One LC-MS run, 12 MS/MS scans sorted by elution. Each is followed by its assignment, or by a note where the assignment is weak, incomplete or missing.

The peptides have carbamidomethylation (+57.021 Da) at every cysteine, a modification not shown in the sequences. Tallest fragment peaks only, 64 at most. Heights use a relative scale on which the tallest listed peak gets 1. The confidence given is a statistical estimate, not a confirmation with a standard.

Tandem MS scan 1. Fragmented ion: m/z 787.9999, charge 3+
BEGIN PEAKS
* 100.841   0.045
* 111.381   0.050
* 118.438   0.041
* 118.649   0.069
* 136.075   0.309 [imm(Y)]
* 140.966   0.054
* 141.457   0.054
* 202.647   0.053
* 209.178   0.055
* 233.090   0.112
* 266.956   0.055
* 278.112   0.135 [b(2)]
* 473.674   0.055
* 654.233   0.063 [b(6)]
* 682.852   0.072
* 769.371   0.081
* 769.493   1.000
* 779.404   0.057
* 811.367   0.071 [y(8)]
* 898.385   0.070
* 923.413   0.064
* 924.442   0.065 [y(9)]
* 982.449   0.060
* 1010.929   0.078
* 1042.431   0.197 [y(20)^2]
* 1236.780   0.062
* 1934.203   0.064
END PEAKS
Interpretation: YNSSDSNAGHEM(ox)QLSNGSSFGR selected as M+1
Est. probability: 55%
Not ruled out: YNSSDSNAGH(ox)EMQLSNGSSFGR selected as M+1 (5%)
Measured neutral mass: 2360.978 Da (M+1 peak)

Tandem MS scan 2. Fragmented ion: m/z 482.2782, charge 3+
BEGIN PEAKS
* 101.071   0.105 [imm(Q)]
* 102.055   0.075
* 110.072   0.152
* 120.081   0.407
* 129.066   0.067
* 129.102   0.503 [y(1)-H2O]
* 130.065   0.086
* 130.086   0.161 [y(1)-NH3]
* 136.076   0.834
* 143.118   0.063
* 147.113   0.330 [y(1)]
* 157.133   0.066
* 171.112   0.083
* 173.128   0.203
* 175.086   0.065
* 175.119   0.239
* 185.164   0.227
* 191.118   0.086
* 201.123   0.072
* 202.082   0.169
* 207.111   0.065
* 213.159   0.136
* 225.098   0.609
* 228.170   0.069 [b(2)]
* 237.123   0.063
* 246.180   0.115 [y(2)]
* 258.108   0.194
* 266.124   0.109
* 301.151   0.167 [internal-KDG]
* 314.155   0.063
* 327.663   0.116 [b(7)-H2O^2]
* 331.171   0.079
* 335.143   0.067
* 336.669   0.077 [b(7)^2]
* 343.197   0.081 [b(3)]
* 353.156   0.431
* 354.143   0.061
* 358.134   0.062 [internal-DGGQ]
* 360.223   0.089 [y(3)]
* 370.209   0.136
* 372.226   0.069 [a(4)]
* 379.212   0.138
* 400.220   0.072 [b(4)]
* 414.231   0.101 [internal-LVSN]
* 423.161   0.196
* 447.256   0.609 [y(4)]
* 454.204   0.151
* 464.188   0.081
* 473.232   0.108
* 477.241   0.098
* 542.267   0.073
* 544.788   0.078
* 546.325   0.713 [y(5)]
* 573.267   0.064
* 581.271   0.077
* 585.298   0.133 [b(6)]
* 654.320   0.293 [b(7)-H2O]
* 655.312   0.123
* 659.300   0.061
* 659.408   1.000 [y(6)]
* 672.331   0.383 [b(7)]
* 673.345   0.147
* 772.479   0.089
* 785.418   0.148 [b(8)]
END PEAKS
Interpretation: VKDGGQSILVSNVK selected as M+1
Est. probability: 99%
PTMs: none
Elemental formula: C62H110N18O21
Measured neutral mass: 1443.813 Da (M+1 peak)

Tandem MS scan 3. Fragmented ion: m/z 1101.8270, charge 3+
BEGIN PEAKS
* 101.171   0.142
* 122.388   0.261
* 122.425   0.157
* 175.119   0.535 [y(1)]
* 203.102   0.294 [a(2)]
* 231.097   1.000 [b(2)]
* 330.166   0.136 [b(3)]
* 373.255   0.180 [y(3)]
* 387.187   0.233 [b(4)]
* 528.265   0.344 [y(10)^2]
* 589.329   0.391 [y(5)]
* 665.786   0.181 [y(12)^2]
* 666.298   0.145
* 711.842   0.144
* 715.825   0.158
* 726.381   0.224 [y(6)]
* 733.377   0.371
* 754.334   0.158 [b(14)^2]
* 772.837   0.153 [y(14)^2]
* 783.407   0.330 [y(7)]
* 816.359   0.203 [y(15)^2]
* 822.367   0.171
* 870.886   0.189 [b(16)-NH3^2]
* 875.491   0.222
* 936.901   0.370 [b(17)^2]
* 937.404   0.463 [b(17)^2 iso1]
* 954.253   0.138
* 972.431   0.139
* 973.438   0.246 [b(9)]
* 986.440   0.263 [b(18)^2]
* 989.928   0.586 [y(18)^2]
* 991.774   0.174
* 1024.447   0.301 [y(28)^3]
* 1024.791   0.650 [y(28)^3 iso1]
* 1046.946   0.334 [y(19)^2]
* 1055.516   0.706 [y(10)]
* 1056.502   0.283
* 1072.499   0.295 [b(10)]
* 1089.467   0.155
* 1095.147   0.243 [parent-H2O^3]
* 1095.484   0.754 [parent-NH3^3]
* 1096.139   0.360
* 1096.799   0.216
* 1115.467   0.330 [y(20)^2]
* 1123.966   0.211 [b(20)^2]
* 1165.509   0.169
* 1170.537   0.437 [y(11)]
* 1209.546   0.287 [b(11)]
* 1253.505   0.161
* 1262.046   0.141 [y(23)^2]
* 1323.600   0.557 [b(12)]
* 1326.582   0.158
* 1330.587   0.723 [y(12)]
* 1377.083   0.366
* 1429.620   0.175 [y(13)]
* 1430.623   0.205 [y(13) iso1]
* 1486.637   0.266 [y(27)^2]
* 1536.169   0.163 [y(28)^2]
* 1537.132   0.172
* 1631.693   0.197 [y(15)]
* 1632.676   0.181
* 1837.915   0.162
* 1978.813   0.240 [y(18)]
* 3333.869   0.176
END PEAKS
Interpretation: TEVGYTQGHVHNPSYSDVCDGNTGHSEVVR selected as M+2
Est. probability: 99%
PTMs: only the fixed ones
Elemental formula: C137H205N43O51S
Organism: Marchantia polymorpha
Measured neutral mass: 3302.459 Da (M+2 peak)

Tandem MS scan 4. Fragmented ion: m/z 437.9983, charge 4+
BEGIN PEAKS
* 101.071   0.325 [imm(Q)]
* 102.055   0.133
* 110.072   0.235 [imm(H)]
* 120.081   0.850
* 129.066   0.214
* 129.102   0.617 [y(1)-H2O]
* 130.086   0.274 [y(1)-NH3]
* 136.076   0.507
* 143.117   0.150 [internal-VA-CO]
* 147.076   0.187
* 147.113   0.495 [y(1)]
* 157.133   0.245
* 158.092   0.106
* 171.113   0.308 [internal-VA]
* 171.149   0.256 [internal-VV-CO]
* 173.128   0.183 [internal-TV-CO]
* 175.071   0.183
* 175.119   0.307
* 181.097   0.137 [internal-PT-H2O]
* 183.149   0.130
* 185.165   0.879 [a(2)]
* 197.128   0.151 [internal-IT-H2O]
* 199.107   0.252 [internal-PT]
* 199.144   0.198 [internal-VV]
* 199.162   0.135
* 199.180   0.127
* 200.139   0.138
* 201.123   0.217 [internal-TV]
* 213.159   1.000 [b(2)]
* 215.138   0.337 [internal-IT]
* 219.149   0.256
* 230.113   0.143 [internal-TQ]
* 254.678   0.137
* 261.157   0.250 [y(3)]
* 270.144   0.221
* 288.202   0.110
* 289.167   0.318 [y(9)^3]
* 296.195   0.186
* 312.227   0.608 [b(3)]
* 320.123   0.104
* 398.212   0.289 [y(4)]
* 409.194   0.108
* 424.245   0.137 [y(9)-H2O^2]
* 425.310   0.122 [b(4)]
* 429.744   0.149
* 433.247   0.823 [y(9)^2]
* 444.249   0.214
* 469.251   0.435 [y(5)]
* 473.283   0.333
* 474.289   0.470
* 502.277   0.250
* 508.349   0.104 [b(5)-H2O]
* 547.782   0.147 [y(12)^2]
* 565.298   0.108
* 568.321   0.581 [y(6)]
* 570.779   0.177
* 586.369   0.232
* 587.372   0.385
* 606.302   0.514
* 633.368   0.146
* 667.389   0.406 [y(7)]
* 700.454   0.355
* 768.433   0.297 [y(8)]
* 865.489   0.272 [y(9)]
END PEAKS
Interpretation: IVVITQGGDPTVVAHGGK selected as M+1
Est. probability: 99%
PTMs: none
Elemental formula: C77H130N22O24
Organism: Marchantia polymorpha
Measured neutral mass: 1747.964 Da (M+1 peak)

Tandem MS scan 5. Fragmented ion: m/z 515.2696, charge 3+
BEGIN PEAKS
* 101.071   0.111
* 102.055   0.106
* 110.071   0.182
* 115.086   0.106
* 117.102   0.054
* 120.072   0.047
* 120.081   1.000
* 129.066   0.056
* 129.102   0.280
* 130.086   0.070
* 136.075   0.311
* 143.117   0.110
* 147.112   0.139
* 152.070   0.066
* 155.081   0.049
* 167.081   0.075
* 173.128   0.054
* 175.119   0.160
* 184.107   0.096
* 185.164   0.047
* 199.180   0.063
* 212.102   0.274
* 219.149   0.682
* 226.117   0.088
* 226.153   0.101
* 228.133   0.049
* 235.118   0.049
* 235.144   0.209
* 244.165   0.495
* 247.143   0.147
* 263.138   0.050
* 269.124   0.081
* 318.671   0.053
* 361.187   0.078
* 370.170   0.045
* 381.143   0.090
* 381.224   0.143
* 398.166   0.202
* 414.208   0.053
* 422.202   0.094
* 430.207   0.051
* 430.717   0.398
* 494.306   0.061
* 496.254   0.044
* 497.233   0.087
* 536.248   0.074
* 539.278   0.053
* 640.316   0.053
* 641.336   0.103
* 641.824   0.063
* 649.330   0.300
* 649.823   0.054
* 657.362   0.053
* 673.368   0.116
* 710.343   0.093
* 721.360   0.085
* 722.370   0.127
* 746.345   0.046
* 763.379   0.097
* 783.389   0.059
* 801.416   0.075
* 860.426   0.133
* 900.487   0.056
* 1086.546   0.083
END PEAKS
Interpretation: not identified
Measured neutral mass: 1542.787 Da

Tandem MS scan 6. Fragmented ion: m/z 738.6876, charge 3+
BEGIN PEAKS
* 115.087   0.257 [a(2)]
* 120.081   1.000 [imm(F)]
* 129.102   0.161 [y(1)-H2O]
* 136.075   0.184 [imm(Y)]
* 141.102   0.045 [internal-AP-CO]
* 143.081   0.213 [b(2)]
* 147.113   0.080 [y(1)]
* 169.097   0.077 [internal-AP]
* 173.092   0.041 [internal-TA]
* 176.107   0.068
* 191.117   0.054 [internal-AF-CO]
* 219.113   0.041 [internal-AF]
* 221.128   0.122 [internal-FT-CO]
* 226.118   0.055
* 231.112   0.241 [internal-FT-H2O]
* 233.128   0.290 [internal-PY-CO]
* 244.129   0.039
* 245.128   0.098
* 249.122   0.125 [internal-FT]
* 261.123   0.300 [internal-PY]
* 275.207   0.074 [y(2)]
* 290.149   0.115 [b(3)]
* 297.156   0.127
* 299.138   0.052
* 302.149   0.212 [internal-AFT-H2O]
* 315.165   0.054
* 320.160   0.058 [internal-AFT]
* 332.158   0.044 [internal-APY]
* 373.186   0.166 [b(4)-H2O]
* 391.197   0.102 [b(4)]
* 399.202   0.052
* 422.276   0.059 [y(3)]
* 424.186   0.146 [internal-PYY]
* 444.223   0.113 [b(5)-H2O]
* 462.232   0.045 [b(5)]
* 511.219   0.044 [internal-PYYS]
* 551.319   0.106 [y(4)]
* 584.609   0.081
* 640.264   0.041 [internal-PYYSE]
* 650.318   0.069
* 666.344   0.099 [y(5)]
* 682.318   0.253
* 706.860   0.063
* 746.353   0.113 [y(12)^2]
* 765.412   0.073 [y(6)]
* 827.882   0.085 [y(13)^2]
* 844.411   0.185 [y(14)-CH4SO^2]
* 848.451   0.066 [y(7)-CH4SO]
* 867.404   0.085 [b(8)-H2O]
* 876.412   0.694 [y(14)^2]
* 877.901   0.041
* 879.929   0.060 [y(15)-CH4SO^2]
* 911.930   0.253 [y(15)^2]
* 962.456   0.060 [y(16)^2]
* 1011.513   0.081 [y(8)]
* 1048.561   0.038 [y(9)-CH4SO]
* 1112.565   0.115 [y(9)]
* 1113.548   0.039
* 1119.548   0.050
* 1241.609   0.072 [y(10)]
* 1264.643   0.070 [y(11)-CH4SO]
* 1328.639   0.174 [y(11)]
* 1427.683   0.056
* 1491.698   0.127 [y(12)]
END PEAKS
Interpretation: AAFTAPYYSETVM(ox)VDEFKK selected as M+1
Est. probability: 99%
PTMs: oxidation on M13
Elemental formula: C102H149N21O32S
Organism: Marchantia polymorpha
Measured neutral mass: 2213.041 Da (M+1 peak)

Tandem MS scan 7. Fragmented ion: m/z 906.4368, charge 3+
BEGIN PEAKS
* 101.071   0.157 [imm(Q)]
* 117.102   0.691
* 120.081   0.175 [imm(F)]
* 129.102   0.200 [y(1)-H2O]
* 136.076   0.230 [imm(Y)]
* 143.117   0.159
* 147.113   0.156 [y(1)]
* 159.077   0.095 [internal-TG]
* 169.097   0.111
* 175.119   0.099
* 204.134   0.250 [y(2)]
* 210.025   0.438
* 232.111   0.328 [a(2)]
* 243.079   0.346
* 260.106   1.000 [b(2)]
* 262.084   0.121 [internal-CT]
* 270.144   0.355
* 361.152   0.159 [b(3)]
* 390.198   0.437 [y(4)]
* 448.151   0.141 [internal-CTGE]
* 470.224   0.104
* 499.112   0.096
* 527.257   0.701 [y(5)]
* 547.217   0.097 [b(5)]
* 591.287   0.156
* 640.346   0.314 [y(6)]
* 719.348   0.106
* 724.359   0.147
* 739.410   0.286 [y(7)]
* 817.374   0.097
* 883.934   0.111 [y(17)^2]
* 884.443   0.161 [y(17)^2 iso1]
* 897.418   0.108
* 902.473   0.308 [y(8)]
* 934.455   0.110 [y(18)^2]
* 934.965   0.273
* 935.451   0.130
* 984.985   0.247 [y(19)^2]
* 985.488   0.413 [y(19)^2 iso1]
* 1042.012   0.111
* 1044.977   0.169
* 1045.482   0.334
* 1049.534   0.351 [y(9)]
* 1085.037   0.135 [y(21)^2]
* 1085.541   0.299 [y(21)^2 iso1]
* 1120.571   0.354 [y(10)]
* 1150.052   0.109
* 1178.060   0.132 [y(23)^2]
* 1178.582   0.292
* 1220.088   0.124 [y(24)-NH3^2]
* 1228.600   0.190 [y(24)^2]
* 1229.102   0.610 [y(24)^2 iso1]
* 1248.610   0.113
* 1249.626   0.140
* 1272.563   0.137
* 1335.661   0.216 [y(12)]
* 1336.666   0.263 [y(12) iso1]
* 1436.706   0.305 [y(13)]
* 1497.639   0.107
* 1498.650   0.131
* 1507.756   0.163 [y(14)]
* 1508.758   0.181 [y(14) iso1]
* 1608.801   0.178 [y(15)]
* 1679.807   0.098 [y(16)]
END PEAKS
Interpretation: VCTGESLTTSATATSQAFYVIHGEGK selected as M+2
Est. probability: 99%
PTMs: only the fixed ones
Elemental formula: C116H183N31O42S
Organism: Marchantia polymorpha
Measured neutral mass: 2716.289 Da (M+2 peak)

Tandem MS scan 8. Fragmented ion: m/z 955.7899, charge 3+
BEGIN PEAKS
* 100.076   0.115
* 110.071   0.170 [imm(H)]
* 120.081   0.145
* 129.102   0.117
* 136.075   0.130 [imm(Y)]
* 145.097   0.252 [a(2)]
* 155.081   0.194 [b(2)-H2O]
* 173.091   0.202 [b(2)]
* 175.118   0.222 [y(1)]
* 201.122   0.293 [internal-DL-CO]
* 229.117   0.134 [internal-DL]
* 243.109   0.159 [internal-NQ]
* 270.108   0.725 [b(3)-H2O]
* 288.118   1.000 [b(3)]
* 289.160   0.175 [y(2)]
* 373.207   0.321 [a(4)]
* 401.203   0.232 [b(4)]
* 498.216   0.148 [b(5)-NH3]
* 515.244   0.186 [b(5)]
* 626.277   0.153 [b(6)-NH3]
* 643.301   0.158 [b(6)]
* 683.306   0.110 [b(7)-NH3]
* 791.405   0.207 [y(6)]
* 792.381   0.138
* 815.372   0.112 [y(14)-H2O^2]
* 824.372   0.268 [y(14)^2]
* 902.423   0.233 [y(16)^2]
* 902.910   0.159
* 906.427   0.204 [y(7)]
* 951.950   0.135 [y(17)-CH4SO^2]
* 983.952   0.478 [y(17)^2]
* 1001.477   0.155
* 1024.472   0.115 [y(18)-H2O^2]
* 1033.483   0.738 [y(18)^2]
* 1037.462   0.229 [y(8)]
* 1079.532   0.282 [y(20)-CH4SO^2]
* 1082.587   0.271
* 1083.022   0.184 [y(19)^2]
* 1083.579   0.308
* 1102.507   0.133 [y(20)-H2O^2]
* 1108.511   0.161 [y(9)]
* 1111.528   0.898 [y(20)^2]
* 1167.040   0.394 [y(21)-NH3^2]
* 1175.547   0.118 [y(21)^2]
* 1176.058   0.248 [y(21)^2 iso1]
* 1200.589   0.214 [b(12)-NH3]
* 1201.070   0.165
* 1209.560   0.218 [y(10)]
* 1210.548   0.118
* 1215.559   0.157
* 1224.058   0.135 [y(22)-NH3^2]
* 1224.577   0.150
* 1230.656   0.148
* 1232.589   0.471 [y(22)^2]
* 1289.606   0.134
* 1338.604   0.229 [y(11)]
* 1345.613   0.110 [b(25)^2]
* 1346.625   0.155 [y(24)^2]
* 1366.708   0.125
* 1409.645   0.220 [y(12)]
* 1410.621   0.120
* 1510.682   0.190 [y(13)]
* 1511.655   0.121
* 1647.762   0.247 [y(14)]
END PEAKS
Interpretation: ATDLNQGVVYGVHTAETAMDEM(ox)LINR selected as M+1
Est. probability: 99%
PTMs: oxidation on M22
Elemental formula: C120H194N34O43S2
Organism: Marchantia polymorpha
Measured neutral mass: 2864.348 Da (M+1 peak)

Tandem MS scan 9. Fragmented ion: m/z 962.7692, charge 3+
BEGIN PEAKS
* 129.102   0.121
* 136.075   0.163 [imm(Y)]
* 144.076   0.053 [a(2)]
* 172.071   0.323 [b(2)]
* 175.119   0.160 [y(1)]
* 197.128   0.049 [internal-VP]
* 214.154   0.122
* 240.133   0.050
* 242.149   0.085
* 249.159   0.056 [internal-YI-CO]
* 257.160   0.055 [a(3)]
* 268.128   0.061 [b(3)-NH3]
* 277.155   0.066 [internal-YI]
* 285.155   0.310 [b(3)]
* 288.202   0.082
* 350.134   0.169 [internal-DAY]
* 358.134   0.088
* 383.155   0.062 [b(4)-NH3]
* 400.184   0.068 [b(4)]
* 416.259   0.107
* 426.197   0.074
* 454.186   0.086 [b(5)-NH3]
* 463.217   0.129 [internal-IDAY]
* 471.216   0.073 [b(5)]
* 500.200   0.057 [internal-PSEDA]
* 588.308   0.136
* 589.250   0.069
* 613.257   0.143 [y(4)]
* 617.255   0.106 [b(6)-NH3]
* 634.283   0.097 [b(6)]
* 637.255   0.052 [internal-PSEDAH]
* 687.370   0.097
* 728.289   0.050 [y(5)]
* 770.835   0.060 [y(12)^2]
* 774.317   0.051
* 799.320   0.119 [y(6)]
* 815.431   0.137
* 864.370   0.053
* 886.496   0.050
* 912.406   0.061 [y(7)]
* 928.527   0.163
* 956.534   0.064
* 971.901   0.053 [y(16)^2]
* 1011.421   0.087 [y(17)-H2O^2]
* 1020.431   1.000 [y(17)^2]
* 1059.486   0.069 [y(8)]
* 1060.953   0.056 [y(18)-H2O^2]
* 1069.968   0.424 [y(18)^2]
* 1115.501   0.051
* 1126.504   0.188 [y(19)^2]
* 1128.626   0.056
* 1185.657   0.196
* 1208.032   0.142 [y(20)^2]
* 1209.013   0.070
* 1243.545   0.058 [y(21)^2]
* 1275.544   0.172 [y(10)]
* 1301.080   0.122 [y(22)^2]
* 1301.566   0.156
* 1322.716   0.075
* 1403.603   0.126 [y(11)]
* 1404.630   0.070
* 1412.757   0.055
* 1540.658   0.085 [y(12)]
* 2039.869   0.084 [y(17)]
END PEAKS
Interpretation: NGIDAYIVPSEDAHQSEFIADCFMR selected as M+1
Est. probability: 99%
PTMs: only the fixed ones
Elemental formula: C125H185N33O42S2
Measured neutral mass: 2885.286 Da (M+1 peak)

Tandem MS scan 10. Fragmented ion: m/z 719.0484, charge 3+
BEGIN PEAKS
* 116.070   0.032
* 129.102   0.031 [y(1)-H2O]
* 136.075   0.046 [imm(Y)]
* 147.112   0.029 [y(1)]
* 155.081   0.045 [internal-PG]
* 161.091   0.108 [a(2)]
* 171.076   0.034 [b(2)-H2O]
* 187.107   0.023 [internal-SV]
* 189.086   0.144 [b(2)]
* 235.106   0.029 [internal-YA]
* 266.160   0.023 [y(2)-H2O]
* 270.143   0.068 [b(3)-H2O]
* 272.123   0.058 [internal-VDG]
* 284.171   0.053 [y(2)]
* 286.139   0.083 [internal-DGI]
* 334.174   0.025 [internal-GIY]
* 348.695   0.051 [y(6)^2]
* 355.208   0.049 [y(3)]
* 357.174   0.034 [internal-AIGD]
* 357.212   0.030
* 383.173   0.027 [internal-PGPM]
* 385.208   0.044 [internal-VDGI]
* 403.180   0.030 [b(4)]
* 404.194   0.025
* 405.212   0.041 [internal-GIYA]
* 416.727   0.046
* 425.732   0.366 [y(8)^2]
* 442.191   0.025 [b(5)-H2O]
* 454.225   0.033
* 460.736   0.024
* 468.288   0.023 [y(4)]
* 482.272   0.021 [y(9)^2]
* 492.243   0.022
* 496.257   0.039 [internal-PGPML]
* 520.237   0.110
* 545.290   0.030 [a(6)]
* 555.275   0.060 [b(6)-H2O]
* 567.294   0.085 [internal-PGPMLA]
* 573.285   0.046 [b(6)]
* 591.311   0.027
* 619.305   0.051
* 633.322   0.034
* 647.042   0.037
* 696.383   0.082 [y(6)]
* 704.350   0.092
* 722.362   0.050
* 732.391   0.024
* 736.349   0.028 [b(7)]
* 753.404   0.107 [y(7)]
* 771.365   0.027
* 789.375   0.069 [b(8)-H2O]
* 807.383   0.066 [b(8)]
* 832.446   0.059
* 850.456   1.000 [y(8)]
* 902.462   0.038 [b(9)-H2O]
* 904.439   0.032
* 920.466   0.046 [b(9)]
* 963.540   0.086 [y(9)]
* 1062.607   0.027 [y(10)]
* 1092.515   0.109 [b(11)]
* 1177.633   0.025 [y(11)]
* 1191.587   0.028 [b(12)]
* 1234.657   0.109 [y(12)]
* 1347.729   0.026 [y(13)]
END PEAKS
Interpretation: TSVDGIYAIGDVIPGPMLAHK selected as M+1
Est. probability: 99%
PTMs: none
Elemental formula: C97H156N24O29S
Organism: Marchantia polymorpha
Measured neutral mass: 2154.123 Da (M+1 peak)

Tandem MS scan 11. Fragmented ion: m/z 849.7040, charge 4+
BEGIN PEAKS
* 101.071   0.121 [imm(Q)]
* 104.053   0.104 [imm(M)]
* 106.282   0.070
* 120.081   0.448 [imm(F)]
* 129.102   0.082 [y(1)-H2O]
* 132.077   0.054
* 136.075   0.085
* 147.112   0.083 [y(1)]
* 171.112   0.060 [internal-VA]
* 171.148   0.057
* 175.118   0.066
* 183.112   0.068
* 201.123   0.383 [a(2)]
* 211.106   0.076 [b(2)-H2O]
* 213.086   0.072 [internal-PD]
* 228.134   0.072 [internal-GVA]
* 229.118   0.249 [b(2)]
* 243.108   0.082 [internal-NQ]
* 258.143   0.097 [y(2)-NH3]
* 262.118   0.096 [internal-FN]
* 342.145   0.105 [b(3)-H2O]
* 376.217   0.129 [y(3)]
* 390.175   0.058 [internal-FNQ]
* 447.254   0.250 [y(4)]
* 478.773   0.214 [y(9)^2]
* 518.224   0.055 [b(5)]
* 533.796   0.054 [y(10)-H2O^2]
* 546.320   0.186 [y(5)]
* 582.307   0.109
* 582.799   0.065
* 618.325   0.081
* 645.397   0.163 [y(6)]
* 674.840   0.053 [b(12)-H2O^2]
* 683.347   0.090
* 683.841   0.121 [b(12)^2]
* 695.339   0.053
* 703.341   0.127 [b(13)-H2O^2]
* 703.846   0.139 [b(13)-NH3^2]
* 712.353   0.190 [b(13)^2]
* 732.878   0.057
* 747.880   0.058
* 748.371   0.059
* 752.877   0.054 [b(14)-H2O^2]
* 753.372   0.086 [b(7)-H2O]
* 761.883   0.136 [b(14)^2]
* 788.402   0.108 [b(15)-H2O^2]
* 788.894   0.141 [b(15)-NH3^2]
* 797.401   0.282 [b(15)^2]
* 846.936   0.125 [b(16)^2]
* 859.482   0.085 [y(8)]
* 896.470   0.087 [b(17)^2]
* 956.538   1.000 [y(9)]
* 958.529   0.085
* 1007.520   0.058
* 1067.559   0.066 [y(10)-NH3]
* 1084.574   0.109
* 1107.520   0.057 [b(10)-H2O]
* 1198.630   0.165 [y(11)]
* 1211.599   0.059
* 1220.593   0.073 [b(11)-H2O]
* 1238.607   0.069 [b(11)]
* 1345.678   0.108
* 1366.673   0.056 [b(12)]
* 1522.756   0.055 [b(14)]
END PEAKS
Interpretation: EVMASPRPEQLQGVAVVSGLFNQPDVVVATQK selected as M+2
Est. probability: 99%
PTMs: none
Elemental formula: C149H245N41O47S
Measured neutral mass: 3394.787 Da (M+2 peak)

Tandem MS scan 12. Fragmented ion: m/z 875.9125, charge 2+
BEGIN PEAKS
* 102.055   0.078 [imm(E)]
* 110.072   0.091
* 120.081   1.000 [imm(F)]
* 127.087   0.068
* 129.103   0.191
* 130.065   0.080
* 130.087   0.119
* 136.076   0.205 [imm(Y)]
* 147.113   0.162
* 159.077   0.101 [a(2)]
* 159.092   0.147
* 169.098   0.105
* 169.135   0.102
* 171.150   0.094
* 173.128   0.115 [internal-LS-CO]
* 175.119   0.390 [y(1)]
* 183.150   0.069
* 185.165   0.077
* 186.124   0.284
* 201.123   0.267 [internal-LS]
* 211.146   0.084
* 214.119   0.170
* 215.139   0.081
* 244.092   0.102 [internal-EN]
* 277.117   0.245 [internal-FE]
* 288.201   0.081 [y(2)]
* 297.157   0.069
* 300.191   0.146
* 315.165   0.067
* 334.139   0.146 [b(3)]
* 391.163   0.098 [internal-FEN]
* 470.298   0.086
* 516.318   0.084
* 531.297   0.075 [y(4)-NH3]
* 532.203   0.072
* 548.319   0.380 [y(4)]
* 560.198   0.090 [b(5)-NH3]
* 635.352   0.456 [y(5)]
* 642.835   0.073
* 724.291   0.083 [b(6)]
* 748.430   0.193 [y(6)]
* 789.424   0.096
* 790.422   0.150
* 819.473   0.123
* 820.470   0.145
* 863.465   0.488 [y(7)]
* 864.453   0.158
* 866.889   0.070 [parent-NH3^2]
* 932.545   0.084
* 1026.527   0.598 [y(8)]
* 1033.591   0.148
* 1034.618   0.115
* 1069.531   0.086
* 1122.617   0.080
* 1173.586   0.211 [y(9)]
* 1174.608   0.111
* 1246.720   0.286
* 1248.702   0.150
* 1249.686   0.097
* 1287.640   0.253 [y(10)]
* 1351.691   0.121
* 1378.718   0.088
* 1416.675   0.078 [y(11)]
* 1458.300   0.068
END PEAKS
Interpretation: ADFENFYDLSPYLR selected as M+1
Est. probability: 99%
PTMs: none
Elemental formula: C82H112N18O25
Measured neutral mass: 1749.810 Da (M+1 peak)

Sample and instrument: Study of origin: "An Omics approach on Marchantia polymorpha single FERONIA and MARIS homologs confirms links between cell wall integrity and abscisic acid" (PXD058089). Sampled organism(s): Marchantia polymorpha. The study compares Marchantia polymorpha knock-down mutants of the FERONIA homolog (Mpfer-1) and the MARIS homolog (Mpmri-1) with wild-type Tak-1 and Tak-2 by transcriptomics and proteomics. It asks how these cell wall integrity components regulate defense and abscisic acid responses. The sample: run type: fraction series; material: thallus with rhizoids; pooled conditions: Tak-1, Tak-2, Mpfer-1, Mpmri-1; extract: strong cation exchange fractionation; fraction: SCX fraction 8. The digestion used trypsin. Which instrument and fragmentation? Q Exactive Plus and HCD.